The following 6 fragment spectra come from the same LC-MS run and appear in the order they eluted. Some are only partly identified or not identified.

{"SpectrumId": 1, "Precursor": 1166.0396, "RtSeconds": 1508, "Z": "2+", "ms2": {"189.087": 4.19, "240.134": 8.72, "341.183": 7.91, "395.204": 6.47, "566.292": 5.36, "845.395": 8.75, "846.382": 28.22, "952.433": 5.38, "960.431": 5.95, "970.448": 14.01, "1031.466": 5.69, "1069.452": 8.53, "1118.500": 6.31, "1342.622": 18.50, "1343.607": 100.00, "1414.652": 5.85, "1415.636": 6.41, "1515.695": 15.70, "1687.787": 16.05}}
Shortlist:
#1 TDSTPAATATAPGASAN[+0.9840]PQTEDQK (0.30)
#2 TDSTPAATATAPGASANPQTEDQ[+0.9840]K (0.25)
#3 TDSTPAATATAPGASANPQ[+0.9840]TEDQK (0.25)
Same sequence; the site is what is uncertain.
Precursor neutral mass: 2330.065 Da
What each peak is (first sequence): 1343.61: y13, 1687.79: y17, 1515.70: y15, 970.45: b11-H2O, 845.40: y7, 240.13: internal PAA, 341.18: internal TPAA, 1118.50: y10, 960.43: y8, 1414.65: y14, 1031.47: y9, 189.09: a2

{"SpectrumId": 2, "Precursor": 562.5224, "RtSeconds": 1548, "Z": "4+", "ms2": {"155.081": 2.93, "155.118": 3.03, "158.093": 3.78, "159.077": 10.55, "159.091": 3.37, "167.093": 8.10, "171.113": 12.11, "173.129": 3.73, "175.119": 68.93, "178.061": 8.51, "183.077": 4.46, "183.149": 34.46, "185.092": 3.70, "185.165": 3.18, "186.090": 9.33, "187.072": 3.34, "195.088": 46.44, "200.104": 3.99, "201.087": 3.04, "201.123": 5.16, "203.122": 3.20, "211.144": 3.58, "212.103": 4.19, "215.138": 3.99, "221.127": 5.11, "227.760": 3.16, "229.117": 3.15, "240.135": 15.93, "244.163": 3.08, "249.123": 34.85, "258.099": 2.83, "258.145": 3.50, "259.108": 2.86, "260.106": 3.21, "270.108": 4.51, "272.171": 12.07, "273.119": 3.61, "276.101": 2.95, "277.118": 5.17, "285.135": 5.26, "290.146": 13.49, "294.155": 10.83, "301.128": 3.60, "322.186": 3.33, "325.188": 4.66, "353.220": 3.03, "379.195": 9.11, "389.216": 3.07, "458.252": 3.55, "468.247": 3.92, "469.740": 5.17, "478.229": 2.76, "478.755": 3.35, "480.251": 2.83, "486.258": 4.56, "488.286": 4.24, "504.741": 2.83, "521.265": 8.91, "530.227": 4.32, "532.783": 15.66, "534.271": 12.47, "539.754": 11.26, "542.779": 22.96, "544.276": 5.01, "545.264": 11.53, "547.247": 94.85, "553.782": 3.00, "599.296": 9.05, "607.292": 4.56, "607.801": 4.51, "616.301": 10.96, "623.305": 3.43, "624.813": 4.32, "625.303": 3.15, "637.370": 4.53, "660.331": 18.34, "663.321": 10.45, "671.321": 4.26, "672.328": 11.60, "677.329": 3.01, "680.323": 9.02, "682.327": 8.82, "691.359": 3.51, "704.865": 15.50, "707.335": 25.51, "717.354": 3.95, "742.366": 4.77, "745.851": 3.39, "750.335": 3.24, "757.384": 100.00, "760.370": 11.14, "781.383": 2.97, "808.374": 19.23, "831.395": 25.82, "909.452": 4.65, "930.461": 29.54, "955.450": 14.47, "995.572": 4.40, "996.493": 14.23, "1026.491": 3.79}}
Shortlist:
#1 EKLN[+0.9840]HHPVQM[+15.9949]QMPIGAEDR (0.75)
#2 EKLN[+0.9840]HHPVQMQM[+15.9949]PIGAEDR (0.20)
Same sequence; the site is what is uncertain.
Precursor neutral mass: 2246.060 Da
What each peak is (first sequence): 757.38: y7, 547.25: y5, 175.12: y1, 183.15: internal PI-CO, 542.78: b9 2+, 660.33: y6, 240.14: b2-H2O, 290.15: y2, 534.27: b9-NH3 2+, 171.11: internal IG, 760.37: b6, 616.30: b10 2+, 379.20: y7 2+, 680.32: b11 2+, 469.74: b8-H2O 2+, 201.12: internal LN[+0.9840]-CO, 742.37: b6-H2O, 325.19: internal PVQ, 486.26: b4, 607.29: b10-H2O 2+, 183.08: internal AE-H2O, 530.23: y5-NH3, 671.32: b11-H2O 2+, 468.25: b4-H2O, 158.09: y1-NH3, 273.12: y2-NH3, 211.14: internal PI, 258.15: b2, 745.85: b12 2+, 478.76: b8 2+, 260.11: internal QM, 229.12: internal LN[+0.9840], 201.09: internal AE, 353.22: b3-H2O, 276.10: internal QM[+15.9949]

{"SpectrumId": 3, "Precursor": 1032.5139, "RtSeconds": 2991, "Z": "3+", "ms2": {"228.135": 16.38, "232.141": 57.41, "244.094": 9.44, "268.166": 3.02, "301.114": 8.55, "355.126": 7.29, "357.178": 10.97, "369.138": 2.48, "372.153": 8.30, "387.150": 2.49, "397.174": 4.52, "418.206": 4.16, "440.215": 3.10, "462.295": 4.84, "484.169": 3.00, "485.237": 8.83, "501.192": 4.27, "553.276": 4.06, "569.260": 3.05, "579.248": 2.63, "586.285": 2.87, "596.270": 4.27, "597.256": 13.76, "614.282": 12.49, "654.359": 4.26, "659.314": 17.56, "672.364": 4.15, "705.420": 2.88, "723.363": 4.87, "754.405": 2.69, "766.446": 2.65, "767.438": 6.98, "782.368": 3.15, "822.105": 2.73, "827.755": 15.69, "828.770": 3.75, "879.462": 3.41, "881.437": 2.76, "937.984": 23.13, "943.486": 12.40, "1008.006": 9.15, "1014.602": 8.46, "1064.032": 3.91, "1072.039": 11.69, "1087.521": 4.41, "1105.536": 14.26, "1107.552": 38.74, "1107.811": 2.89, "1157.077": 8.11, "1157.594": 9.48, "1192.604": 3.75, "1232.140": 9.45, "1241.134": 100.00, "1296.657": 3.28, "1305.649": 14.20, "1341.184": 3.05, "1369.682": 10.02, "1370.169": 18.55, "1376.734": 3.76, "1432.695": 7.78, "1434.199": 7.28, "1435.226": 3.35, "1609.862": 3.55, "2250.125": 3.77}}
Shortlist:
#1 LNEGAEPAVAQEGANVVKPDSARPFEADGR isolated at M+1 (0.99)
Mods: none
Chemical formula: C131H208N40O47
Precursor neutral mass: 3094.520 Da (M+1 peak)
Stretches of unproven order: L1-N2, G13-A14, N15-V17, S21-E26, A27-D28, G29-R30
What each peak is: 1241.13: y24 2+, 232.14: y2, 1107.55: y21 2+, 937.98: b19 2+, 659.31: y12 2+, 228.14: b2, 1105.54: y10, 1305.65: y25 2+, 597.26: b6-NH3, 614.28: b6, 943.49: y18 2+, 1072.04: y20 2+, 357.18: b3, 1369.68: y27 2+, 1232.14: y24-H2O 2+, 244.09: internal NE, 1008.01: y19 2+, 485.24: b5, 301.11: internal NEG, 372.15: internal NEGA, 1157.08: y22 2+, 1434.20: y28 2+, 723.36: y13 2+, 397.17: b4-NH3, 1087.52: y10-H2O, 596.27: b6-H2O, 418.21: y4, 553.28: y10 2+, 1192.60: y23 2+, 879.46: y16 2+, 1296.66: y25-H2O 2+, 782.37: b8, 1341.18: y26 2+, 268.17: internal PAV, 586.29: a6, 881.44: b9, 387.15: internal EGAE

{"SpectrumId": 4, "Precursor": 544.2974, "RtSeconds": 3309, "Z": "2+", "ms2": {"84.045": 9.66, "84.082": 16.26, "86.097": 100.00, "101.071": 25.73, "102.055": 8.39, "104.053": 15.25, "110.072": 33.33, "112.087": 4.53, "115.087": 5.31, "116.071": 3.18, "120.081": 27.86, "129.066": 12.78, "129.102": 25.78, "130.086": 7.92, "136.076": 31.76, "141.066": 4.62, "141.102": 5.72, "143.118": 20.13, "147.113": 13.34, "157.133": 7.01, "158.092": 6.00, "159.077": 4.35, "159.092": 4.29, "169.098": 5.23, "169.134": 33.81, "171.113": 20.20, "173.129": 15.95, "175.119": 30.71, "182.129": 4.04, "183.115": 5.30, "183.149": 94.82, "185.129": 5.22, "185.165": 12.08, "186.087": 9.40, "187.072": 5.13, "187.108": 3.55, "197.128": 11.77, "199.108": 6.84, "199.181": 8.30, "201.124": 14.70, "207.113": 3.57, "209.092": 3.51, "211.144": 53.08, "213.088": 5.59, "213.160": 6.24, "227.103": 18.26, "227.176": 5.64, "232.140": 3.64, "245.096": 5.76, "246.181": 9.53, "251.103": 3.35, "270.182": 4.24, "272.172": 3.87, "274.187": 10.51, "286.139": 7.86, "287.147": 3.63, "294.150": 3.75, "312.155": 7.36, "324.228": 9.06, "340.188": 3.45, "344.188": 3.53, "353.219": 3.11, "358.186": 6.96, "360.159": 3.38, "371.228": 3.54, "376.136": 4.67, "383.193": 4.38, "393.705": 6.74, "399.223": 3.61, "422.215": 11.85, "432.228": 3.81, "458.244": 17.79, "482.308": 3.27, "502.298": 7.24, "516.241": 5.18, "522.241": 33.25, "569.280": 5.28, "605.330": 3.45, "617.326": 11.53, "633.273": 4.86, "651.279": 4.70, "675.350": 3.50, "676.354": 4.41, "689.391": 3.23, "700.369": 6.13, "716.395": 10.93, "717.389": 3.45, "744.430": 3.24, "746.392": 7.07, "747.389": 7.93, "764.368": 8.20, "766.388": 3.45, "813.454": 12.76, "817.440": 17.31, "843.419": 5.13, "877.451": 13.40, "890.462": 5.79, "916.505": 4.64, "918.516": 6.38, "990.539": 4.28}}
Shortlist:
#1 PIILEPMM[+15.9949]K (0.85)
#2 PIILEPM[+15.9949]MK (0.10)
Same sequence; the site is what is uncertain.
Mods: oxidation on M8
Chemical formula: C49H86N10O13S2
Precursor neutral mass: 1086.580 Da
Stretches of unproven order: P6-M7
What each peak is (first sequence): 86.10: immonium L/I, 183.15: a2, 211.14: b2, 522.24: y4, 129.10: y1-H2O, 458.24: y4-CH4SO, 84.08: immonium K-NH3, 104.05: immonium M, 877.45: y7, 147.11: y1, 813.45: y7-CH4SO, 84.05: immonium E-H2O, 324.23: b3, 102.06: immonium E, 764.37: y6, 130.09: y1-NH3, 700.37: y6-CH4SO, 633.27: y5-H2O, 651.28: y5, 376.14: internal PMM[+15.9949], 990.54: y8, 294.15: y2, 340.19: internal LEP

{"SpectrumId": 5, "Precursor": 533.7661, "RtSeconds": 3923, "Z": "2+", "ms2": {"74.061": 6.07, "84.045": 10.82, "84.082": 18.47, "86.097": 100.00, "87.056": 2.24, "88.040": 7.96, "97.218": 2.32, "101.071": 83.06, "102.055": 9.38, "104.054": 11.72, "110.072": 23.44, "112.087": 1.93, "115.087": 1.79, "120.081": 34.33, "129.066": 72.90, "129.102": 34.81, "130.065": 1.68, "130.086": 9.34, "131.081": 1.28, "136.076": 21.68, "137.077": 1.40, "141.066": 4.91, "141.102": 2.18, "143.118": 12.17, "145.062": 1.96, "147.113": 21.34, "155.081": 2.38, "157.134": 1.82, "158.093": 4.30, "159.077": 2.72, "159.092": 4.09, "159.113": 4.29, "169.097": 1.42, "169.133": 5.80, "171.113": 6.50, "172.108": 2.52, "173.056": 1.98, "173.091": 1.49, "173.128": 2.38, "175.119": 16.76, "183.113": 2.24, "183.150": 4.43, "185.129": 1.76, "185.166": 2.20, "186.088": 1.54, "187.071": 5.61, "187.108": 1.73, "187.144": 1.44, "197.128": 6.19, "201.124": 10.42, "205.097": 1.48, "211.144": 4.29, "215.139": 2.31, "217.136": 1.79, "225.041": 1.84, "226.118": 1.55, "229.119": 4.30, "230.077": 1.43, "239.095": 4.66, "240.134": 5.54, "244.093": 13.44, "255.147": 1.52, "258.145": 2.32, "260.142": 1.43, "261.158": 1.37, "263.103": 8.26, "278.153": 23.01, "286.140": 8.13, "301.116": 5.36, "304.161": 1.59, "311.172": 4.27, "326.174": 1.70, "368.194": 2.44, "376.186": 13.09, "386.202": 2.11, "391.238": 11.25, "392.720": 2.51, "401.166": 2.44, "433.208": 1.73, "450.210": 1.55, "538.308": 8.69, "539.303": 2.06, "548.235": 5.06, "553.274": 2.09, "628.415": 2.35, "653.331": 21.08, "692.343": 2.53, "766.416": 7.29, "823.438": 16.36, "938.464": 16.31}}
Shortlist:
#1 GAN[+0.9840]GIDFLMK (0.99)
Mods: deamidation on N3
Chemical formula: C47H75N11O15S
Precursor neutral mass: 1065.518 Da
Stretches of unproven order: G1-A2
What each peak is: 86.10: immonium L/I, 101.07: a2, 129.07: b2, 129.10: y1-H2O, 120.08: immonium F, 278.15: y2, 147.11: y1, 653.33: y5, 84.08: immonium K-NH3, 823.44: y7, 938.46: y8, 244.09: b3, 376.19: internal IDF, 143.12: internal GI-CO, 104.05: immonium M, 391.24: y3, 201.12: internal ID-CO, 130.09: y1-NH3, 538.31: y4, 263.10: internal DF, 286.14: internal N[+0.9840]GI, 88.04: immonium D, 766.42: y6, 171.11: internal GI, 187.07: internal AN[+0.9840], 301.12: b4, 229.12: internal ID, 159.08: internal AN[+0.9840]-CO, 401.17: internal N[+0.9840]GID, 173.06: internal N[+0.9840]G, 145.06: internal N[+0.9840]G-CO, 433.21: internal GIDF, 260.14: y2-H2O, 261.16: internal FL

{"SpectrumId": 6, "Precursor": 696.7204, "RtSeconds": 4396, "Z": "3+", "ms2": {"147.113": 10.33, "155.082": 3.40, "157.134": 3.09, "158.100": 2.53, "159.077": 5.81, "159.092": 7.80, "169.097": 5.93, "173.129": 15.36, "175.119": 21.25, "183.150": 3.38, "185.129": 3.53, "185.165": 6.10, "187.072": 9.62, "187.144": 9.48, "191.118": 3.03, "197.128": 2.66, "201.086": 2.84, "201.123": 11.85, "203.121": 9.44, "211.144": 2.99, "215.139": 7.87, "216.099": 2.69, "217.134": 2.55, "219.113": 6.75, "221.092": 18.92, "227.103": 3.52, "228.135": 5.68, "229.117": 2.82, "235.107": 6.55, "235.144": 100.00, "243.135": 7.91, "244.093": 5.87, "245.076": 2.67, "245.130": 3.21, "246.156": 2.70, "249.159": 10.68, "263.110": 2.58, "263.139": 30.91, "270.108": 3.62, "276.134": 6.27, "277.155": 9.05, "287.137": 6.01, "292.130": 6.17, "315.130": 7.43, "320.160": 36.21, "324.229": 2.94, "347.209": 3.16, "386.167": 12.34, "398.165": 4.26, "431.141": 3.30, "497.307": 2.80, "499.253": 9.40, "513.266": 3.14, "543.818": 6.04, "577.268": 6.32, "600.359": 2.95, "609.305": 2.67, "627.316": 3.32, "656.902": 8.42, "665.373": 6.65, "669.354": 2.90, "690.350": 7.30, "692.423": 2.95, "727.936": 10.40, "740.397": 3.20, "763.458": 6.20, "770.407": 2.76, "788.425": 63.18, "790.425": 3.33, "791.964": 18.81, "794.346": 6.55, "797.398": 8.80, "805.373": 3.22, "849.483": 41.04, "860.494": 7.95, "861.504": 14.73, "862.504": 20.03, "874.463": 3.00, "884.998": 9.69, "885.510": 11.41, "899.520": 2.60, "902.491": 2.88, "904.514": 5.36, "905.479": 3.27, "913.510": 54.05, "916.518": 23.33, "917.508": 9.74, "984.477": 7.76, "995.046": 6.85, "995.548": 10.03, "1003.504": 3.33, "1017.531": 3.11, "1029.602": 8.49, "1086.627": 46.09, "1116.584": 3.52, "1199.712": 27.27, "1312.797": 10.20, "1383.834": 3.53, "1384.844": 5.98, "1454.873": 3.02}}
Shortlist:
#1 VYGAN[+0.9840]GAAALLGLKPSTLQSR (0.99)
Mods: deamidation on N5
Chemical formula: C92H154N26O29
Precursor neutral mass: 2087.139 Da
Stretches of unproven order: P15-S20
What each peak is: 235.14: a2, 788.43: y7, 913.51: y19 2+, 1086.63: y10, 849.48: y17 2+, 320.16: b3, 263.14: b2, 1199.71: y11, 916.52: y8, 175.12: y1, 221.09: internal YG, 791.96: y16 2+, 727.94: y14 2+, 1312.80: y12, 995.55: y20 2+ M+1, 885.00: y18 2+, 187.07: internal AN[+0.9840], 187.14: internal TL-CO, 1029.60: y9, 656.90: y12 2+, 215.14: internal TL, 315.13: internal AN[+0.9840]GA, 995.05: y20 2+, 763.46: y15 2+, 292.13: internal YGA, 543.82: y10 2+, 244.09: internal GAN[+0.9840], 159.08: internal AN[+0.9840]-CO, 904.51: y19-H2O 2+, 1383.83: y13, 185.13: internal AL, 245.13: b2-H2O, 157.13: internal AL-CO, 1454.87: y14, 692.42: y13 2+, 600.36: y11 2+, 216.10: internal QS, 197.13: internal TL-H2O

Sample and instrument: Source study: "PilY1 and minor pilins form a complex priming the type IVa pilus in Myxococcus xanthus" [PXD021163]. Species: Myxococcus xanthus DK 1622. The proteins underwent trypsin digestion. The instrument used was Q Exactive.